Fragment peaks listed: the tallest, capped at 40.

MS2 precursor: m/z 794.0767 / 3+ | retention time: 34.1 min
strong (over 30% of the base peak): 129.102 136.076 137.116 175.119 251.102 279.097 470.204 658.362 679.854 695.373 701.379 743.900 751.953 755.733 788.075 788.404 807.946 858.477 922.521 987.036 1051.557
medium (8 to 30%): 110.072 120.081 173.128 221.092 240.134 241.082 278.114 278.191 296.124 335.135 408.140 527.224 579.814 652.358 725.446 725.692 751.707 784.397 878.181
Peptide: DYEEKTKKAERELSEQIQR
Posterior probability: 99%
Elemental formula: C100H166N30O37
Precursor error: +2.2 ppm
Explained peaks: immonium Y at 136.076; y1+ at 175.119; a2+ at 251.102; b2+ at 279.097; b3+ at 408.140; y9++ at 579.814; y16+++ at 658.362; y11++ at 679.854; y17+++ at 701.379; y12++ at 743.900; y18+++ at 755.733; parent-H2O+++ at 788.075; parent-NH3+++ at 788.404; y13++ at 807.946; y14++ at 858.477; y15++ at 922.521; y16++ at 987.036; y17++ at 1051.557

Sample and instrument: Taxon: Homo sapiens. Sample conditions: strain: MCF-7; material: cell lysate; method: SILAC, Q Exactive; silac pair: MCF-7 vs MCF-7 control. For these spectra the fragmentation method was HCD.